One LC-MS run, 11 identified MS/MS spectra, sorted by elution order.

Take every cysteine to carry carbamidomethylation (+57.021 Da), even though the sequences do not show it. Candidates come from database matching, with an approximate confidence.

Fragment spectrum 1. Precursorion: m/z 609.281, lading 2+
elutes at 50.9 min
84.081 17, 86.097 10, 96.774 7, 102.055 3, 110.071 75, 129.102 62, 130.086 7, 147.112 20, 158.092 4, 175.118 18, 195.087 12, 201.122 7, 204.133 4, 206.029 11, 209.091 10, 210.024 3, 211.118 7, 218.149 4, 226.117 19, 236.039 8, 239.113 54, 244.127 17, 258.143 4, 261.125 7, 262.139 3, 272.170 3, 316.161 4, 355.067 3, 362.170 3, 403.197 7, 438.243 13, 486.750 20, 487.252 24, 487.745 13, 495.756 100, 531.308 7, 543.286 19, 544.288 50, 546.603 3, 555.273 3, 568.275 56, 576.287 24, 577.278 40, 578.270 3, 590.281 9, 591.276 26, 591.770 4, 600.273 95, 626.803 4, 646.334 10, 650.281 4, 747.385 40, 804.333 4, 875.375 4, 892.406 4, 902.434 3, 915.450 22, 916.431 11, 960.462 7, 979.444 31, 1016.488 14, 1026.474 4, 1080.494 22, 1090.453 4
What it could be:
1) HTSEIEQM(ox)AR	99%
Matched peaks:
  175.12 y1+
  650.28 y5+
  892.41 y7+
  979.44 y8+
  1080.49 y9+
  239.11 b2+
  568.28 b5+
  158.09 y1-NH3+
  875.38 y7-NH3+
  915.45 y8-CH4SO+
  1016.49 y9-CH4SO+
  211.12 a2+
  577.28 precursor-CH4SO++
  600.27 precursor-H2O++
  86.10 imm L/I
  102.06 imm E
  110.07 imm H

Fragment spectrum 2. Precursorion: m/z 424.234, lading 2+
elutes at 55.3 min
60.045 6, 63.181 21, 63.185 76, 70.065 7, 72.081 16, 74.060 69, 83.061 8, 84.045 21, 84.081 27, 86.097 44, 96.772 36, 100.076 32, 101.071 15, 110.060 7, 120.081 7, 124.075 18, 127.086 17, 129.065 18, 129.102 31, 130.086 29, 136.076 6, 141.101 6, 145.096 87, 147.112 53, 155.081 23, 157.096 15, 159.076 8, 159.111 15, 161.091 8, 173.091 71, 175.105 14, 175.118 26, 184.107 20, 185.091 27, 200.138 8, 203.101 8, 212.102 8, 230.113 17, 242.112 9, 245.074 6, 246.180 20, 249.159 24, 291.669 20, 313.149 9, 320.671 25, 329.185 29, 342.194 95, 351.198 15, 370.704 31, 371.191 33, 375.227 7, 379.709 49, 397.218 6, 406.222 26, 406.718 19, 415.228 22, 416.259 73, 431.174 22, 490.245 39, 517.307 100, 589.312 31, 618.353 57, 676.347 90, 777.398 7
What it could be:
1) AGTTTGLAR	98%
Matched peaks:
  175.12 y1+
  416.26 y4+
  517.31 y5+
  618.35 y6+
  129.07 b2+
  230.11 b3+
  351.20 y7-H2O++
  379.71 y8-H2O++
  212.10 b3-H2O+
  313.15 b4-H2O+
  101.07 a2+
  415.23 precursor-H2O++
  74.06 imm T
  86.10 imm L/I

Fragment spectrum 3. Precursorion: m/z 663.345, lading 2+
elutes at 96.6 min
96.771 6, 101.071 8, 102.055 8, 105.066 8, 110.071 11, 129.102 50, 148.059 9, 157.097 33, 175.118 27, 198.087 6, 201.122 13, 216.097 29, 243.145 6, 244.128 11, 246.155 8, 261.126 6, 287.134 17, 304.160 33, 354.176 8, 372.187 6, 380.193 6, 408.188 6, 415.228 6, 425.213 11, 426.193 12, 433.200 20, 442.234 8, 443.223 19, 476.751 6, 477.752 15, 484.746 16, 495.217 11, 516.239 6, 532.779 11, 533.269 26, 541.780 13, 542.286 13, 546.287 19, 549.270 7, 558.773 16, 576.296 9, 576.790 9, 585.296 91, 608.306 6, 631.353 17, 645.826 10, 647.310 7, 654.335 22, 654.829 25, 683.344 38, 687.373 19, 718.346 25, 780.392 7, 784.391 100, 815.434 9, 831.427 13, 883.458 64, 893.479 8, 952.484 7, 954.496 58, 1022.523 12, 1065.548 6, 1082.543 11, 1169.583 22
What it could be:
1) GVSQAVTHIEER	99%
Matched peaks:
  175.12 y1+
  304.16 y2+
  433.20 y3+
  546.29 y4+
  683.34 y5+
  784.39 y6+
  883.46 y7+
  442.23 y7++
  954.50 y8+
  477.75 y8++
  541.78 y9++
  1169.58 y10+
  585.30 y10++
  157.10 b2+
  244.13 b3+
  372.19 b4+
  443.22 b5+
  542.29 b6+
  780.39 b8+
  893.48 b9+
  1022.52 b10+
  287.13 y2-NH3+
  532.78 y9-H2O++
  533.27 y9-NH3++
  354.18 b4-H2O+
  425.21 b5-H2O+
  426.19 b5-NH3+
  129.10 a2+
  415.23 a5+
  654.34 precursor-H2O++
  654.83 precursor-NH3++
  198.09 internal-SQ-H2O
  201.12 internal-VT
  216.10 internal-SQ
  380.19 internal-HIE
  101.07 imm Q
  102.06 imm E
  110.07 imm H
Looks chimeric with: DIEHLANTGEAR (2+), giving y2+ 246.16, b4+ 495.22, y6+ 647.31, y7+ 718.35, y8+ 831.43

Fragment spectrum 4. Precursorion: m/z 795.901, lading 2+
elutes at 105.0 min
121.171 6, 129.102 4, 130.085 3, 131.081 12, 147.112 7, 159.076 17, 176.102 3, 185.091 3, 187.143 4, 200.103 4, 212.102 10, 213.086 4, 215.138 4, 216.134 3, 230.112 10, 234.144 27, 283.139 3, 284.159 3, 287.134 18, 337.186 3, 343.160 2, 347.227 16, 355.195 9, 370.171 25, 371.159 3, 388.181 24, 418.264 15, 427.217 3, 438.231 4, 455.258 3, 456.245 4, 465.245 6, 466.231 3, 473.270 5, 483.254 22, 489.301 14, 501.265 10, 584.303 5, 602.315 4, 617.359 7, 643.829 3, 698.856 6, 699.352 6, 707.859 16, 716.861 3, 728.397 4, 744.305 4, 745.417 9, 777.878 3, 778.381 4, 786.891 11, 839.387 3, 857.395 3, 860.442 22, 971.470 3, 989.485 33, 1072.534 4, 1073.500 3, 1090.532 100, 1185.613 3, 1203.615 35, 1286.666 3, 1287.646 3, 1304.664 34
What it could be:
1) SAQTLTEDQQAALSK	99%
Matched peaks:
  147.11 y1+
  234.14 y2+
  347.23 y3+
  418.26 y4+
  489.30 y5+
  617.36 y6+
  745.42 y7+
  860.44 y8+
  989.49 y9+
  1090.53 y10+
  1203.62 y11+
  1304.66 y12+
  716.86 y13++
  159.08 b2+
  287.13 b3+
  388.18 b4+
  501.27 b5+
  602.32 b6+
  129.10 y1-H2O+
  130.09 y1-NH3+
  216.13 y2-H2O+
  728.40 y7-NH3+
  971.47 y9-H2O+
  1073.50 y10-NH3+
  1185.61 y11-H2O+
  1287.65 y12-NH3+
  643.83 y12-H2O++
  707.86 y13-H2O++
  370.17 b4-H2O+
  483.25 b5-H2O+
  584.30 b6-H2O+
  131.08 a2+
  473.27 a5+
  786.89 precursor-H2O++
  187.14 internal-TL-CO
  200.10 internal-AQ
  212.10 internal-QT-H2O
  215.14 internal-TL
  230.11 internal-QT

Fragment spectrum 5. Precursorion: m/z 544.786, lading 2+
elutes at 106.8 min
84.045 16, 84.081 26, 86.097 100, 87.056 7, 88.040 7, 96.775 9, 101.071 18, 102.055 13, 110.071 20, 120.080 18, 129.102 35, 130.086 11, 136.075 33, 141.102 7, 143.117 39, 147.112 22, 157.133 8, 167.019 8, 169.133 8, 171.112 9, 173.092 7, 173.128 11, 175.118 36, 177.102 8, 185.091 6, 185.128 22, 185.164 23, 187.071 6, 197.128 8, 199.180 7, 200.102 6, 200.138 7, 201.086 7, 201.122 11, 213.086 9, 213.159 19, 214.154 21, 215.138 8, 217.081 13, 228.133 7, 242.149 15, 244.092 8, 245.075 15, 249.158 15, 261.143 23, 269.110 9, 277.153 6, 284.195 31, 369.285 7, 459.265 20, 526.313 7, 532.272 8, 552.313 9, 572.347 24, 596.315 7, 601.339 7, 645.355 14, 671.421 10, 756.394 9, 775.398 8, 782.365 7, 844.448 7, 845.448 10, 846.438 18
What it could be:
1) SSDQVLGLNR	90%
Matched peaks:
  175.12 y1+
  459.27 y4+
  572.35 y5+
  671.42 y6+
  284.20 internal-LGL
  84.05 imm Q-NH3
  86.10 imm L/I
  87.06 imm N
  88.04 imm D
  101.07 imm Q

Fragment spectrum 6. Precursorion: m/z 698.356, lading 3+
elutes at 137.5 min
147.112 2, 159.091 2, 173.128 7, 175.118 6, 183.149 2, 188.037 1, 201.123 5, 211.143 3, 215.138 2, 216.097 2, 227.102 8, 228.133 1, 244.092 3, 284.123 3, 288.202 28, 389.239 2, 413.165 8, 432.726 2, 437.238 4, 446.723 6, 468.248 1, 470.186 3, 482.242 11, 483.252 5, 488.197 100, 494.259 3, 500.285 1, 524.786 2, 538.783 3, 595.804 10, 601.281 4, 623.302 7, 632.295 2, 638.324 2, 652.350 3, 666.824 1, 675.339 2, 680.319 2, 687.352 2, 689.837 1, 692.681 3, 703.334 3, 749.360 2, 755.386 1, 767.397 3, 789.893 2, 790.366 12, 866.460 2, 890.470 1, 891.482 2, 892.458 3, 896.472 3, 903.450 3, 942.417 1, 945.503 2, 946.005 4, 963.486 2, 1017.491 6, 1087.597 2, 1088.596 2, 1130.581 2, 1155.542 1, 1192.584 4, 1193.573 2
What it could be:
1) WSERPVHAINISAVENDR	99%
Matched peaks:
  175.12 y1+
  632.30 y5+
  703.33 y6+
  790.37 y7+
  903.45 y8+
  1017.49 y9+
  1130.58 y10+
  755.39 b6+
  446.72 b7++
  482.24 b8++
  538.78 b9++
  595.80 b10++
  652.35 b11++
  687.35 b12-NH3++
  692.68 precursor-NH3+++
  159.09 imm W

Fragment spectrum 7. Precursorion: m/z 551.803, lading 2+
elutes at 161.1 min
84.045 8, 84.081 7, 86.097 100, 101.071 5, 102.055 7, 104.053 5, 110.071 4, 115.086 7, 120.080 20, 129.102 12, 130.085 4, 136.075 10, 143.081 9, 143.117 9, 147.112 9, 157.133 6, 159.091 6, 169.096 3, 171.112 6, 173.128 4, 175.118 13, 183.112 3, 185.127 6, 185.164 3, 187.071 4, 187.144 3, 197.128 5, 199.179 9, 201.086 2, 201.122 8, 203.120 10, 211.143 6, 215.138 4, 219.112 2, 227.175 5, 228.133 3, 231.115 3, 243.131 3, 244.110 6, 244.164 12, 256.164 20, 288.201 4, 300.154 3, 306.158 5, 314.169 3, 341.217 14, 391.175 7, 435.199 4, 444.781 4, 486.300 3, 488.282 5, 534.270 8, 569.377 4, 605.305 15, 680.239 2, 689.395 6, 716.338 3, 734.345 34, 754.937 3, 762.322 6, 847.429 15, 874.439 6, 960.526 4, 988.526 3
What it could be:
1) AALLEAVEMR	90%
Matched peaks:
  175.12 y1+
  306.16 y2+
  435.20 y3+
  534.27 y4+
  605.31 y5+
  734.35 y6+
  847.43 y7+
  143.08 b2+
  256.16 b3+
  716.34 y6-H2O+
  115.09 a2+
  143.12 internal-AV-CO
  157.13 internal-AL-CO
  171.11 internal-AV
  185.13 internal-AL
  199.18 internal-LL-CO
  201.09 internal-EA
  215.14 internal-LE-CO
  227.18 internal-LL
  243.13 internal-LE
  300.15 internal-EAV
  314.17 internal-LEA
  84.05 imm E-H2O
  86.10 imm L/I
  102.06 imm E
  104.05 imm M

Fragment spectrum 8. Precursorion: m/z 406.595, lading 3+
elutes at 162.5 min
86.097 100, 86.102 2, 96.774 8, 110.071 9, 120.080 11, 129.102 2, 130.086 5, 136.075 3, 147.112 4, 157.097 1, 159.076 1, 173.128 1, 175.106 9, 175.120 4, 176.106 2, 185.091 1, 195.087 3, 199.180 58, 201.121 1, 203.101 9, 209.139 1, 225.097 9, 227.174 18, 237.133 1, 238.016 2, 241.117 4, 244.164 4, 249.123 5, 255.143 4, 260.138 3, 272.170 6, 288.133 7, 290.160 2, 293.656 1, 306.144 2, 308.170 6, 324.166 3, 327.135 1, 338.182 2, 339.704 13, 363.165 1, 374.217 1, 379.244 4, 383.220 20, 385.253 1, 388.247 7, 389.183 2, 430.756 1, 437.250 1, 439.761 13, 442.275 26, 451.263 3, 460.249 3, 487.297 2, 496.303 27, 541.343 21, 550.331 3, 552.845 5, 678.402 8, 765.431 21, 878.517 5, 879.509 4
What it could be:
1) LILLYEGKIR	90%
Matched peaks:
  175.12 y1+
  765.43 y6+
  383.22 y6++
  878.52 y7+
  439.76 y7++
  496.30 y8++
  552.85 y9++
  227.17 b2+
  374.22 y6-H2O++
  430.76 y7-H2O++
  487.30 y8-H2O++
  199.18 a2+
  86.10 imm L/I
  136.08 imm Y

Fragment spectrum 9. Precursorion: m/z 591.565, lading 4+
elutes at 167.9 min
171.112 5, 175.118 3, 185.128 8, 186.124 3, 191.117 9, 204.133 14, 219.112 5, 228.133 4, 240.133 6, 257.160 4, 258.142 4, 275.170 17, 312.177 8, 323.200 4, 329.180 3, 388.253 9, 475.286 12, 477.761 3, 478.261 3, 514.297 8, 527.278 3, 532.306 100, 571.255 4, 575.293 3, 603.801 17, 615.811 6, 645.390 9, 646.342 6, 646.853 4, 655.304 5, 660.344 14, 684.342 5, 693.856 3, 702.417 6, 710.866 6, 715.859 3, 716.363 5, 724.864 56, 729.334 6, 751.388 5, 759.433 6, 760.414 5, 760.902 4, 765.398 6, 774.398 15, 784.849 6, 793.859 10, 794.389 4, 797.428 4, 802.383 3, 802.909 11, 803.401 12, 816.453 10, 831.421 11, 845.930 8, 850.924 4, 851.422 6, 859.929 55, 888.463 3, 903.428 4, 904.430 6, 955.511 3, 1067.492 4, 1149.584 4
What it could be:
1) AFSQHLLNTHGIEVGGGLGSLAGK	99%
Matched peaks:
  204.13 y2+
  275.17 y3+
  388.25 y4+
  475.29 y5+
  532.31 y6+
  645.39 y7+
  323.20 y7++
  702.42 y8+
  759.43 y9+
  816.45 y10+
  219.11 b2+
  571.26 b5+
  684.34 b6+
  797.43 b7+
  1149.58 b10+
  575.29 b10++
  603.80 b11++
  660.34 b12++
  724.86 b13++
  774.40 b14++
  802.91 b15++
  831.42 b16++
  859.93 b17++
  186.12 y2-H2O+
  257.16 y3-H2O+
  258.14 y3-NH3+
  514.30 y6-H2O+
  715.86 b13-H2O++
  765.40 b14-H2O++
  794.39 b15-NH3++
  850.92 b17-H2O++
  851.42 b17-NH3++
  191.12 a2+
  171.11 internal-GI
  185.13 internal-LA
  228.13 internal-LN
  329.18 internal-LNT
  716.36 b13-H2O++ iso1

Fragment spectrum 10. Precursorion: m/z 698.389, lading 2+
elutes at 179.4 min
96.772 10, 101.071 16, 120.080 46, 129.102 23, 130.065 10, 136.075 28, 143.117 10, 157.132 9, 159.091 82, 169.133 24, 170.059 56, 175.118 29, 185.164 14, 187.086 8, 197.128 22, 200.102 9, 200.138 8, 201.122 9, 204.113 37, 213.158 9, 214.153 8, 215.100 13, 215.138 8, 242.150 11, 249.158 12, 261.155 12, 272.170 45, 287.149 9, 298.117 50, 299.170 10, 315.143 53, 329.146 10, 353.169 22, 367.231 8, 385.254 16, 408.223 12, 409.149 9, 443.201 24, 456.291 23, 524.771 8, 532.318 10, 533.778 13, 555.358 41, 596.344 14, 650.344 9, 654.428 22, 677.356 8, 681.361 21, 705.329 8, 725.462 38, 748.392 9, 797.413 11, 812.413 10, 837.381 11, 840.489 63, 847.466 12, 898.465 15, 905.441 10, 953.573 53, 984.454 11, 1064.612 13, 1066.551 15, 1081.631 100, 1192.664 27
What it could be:
1) WQQLDAVVAIPR	99%
Matched peaks:
  175.12 y1+
  272.17 y2+
  385.25 y3+
  456.29 y4+
  555.36 y5+
  654.43 y6+
  725.46 y7+
  840.49 y8+
  953.57 y9+
  1081.63 y10+
  315.14 b2+
  443.20 b3+
  1064.61 y10-NH3+
  532.32 y10-H2O++
  1192.66 y11-NH3+
  596.34 y11-H2O++
  298.12 b2-NH3+
  287.15 a2+
  214.15 internal-QL-CO
  242.15 internal-QL
  101.07 imm Q
  159.09 imm W

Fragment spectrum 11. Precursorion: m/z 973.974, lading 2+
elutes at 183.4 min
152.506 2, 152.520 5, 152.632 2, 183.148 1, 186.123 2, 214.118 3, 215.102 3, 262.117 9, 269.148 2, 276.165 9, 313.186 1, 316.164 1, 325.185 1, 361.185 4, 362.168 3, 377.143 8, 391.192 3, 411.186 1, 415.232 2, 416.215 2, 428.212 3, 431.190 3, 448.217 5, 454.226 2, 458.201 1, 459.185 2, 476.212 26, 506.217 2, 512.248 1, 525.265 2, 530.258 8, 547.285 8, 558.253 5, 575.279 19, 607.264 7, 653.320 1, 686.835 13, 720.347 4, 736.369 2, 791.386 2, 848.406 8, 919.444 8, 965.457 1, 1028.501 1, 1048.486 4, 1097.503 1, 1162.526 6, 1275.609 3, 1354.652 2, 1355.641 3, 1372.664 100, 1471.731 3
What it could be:
1) VDFNVPLNEAGAITDDTR	99%
Matched peaks:
  276.17 y2+
  391.19 y3+
  506.22 y4+
  607.26 y5+
  720.35 y6+
  791.39 y7+
  848.41 y8+
  919.44 y9+
  1048.49 y10+
  1162.53 y11+
  1275.61 y12+
  1372.66 y13+
  686.84 y13++
  1471.73 y14+
  736.37 y14++
  215.10 b2+
  362.17 b3+
  476.21 b4+
  575.28 b5+
  1028.50 b9+
  1354.65 y13-H2O+
  1355.64 y13-NH3+
  458.20 b4-H2O+
  459.19 b4-NH3+
  558.25 b5-NH3+
  448.22 a4+
  547.29 a5+
  965.46 precursor-NH3++
  186.12 internal-NV-CO
  214.12 internal-NV
  262.12 internal-FN
  313.19 internal-AGAI
  325.19 internal-PLN
  361.19 internal-FNV
  377.14 internal-DFN
  428.21 internal-LNEA
  454.23 internal-PLNE
  525.27 internal-PLNEA

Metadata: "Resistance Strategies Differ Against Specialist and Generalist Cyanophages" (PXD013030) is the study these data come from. Recorded for this sample: organism: Synechococcus; treatment: cyanophage infection. Digestion was done with trypsin. The peptide ions were fragmented by HCD; the mass spectrometer was Q Exactive.